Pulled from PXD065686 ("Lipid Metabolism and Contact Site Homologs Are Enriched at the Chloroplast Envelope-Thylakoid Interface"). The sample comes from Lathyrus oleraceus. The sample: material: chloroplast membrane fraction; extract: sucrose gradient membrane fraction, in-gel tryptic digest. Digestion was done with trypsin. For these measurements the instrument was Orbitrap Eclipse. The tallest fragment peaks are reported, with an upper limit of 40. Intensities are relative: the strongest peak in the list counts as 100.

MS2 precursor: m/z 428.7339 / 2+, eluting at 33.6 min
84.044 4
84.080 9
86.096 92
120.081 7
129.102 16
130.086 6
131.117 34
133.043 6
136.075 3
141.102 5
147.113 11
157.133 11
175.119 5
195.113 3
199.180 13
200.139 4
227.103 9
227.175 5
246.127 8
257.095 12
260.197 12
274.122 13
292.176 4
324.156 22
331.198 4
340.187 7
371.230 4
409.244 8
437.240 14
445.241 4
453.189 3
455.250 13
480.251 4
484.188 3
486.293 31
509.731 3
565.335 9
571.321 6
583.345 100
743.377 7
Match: IC[Carbamidomethyl]PPEIK (toss-up, 50%); alternatively LC[Carbamidomethyl]PPEIK (toss-up, 50%)
Peak annotations, taking the likeliest candidate: 583.345 -> y5, 86.096 -> imm. L/I, 486.293 -> y4, 324.156 -> int PPE, 129.102 -> y1-H2O, 437.240 -> int PPEI, 274.122 -> b2, 260.197 -> y2, 147.113 -> y1, 565.335 -> y5-H2O, 84.080 -> imm. K-NH3, 227.103 -> int PE, 246.127 -> a2, 340.187 -> int PEI, 743.377 -> y6, 130.086 -> y1-NH3, 133.043 -> imm. C(cam), 371.230 -> y3-H2O, 292.176 -> y5^2+, 84.044 -> imm. E-H2O, 195.113 -> int PP, 484.188 -> int C[Carbamidomethyl]PPE